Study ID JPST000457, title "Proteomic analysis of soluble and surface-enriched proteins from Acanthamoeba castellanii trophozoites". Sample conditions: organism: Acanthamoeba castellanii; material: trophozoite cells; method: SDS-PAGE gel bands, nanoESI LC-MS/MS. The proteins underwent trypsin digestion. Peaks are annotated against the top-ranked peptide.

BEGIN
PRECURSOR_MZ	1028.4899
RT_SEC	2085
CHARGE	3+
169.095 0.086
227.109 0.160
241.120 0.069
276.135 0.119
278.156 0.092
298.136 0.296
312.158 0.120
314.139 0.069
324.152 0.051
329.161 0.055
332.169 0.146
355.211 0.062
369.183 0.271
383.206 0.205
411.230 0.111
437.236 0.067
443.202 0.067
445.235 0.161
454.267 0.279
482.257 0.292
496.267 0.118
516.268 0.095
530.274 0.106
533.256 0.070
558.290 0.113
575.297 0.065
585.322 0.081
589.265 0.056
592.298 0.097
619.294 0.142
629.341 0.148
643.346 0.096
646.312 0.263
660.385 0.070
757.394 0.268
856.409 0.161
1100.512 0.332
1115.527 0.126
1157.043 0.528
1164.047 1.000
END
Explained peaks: 278.156 y2, 592.298 y5, 856.409 y7, 1100.512 y9, 619.294 y10²⁺, 1115.527 y20²⁺, 1164.047 y21²⁺, 169.095 b2, 298.136 b3, 369.183 b4, 482.257 b5, 629.341 b6, 757.394 b7, 575.297 y5-NH3, 558.290 internal PEALF
Match: APEALFQPSFLGMESAGIHE[+14.0157]TTYNSIMK, 40% or other, 60%
Observed mass: 3082.448 Da